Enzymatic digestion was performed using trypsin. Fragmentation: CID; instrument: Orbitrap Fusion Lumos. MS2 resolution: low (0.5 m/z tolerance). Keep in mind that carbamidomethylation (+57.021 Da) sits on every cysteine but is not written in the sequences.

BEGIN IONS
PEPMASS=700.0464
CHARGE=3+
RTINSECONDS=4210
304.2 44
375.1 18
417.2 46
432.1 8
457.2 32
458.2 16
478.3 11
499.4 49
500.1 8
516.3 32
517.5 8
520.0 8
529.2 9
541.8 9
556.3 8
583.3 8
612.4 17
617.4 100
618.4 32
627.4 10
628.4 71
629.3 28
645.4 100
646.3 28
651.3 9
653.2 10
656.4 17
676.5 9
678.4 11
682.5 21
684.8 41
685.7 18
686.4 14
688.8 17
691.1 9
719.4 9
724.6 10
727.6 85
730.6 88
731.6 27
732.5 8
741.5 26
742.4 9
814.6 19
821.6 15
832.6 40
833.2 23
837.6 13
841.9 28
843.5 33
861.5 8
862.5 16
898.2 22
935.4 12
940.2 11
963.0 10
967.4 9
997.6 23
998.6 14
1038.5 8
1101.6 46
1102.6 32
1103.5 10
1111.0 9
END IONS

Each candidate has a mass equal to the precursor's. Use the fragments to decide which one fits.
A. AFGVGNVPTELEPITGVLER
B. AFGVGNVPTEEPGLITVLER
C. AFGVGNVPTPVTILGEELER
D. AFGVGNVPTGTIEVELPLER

Option B. Series b and y, matched ions: 13 for A, 18 for B, 13 for C and 13 for D.

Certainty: 99%
Annotated peaks: y2 (304.2) | y3 (417.2) | y4 (516.3) | y5 (617.4) | y6 (730.6) | y7 (843.5) | y9 (997.6) | y13++ (727.6) | y16++ (862.5) | b5 (432.1) | b7 (645.4) | b11 (1101.6) | b14++ (684.8) | b15++ (741.5) | b18++ (898.2) | b7-H2O (627.4) | b17-H2O++ (832.6) | y11++ or b13++ (628.4) | y4 iso1 (517.5) | y5 iso1 (618.4) | b7 iso1 (646.3) | y6 iso1 (731.6) | y9 iso1 (998.6) | b11 iso1 (1102.6)